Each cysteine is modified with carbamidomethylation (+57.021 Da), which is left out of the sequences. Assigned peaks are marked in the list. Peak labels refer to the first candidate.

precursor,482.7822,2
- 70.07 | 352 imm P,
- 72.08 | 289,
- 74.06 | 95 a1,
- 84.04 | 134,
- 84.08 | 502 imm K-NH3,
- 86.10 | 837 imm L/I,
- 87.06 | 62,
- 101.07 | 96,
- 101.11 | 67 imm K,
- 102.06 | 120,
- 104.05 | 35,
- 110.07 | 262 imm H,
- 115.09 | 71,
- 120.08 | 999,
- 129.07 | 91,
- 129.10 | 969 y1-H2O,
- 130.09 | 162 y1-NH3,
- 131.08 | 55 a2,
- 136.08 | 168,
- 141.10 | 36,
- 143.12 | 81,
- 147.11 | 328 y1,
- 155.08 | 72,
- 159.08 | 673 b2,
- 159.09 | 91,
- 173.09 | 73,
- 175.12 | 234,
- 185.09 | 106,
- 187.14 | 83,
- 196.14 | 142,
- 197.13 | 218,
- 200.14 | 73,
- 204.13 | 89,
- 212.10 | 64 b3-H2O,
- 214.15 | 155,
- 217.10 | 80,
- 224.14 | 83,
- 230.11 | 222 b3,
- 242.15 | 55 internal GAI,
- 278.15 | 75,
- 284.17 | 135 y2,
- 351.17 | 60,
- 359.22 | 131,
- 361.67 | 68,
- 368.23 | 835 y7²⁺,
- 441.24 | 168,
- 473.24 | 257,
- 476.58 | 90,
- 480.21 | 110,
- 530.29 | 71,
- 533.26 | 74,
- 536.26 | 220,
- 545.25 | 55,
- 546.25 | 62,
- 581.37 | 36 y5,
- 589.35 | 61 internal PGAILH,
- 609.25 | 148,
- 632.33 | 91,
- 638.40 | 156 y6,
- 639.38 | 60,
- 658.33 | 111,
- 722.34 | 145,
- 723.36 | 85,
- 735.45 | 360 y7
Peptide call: TGAPGAILHK
Certainty: 99%
PTMs: none | Precursor mass error: -0.3 ppm | Matched intensity: 52% | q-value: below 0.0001 | Residues the ladder does not order: T1-G2, A6-L8

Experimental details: Material from Nasonia vitripennis was analysed. Peptides were produced with trypsin as the protease. The instrument was Q Exactive HF.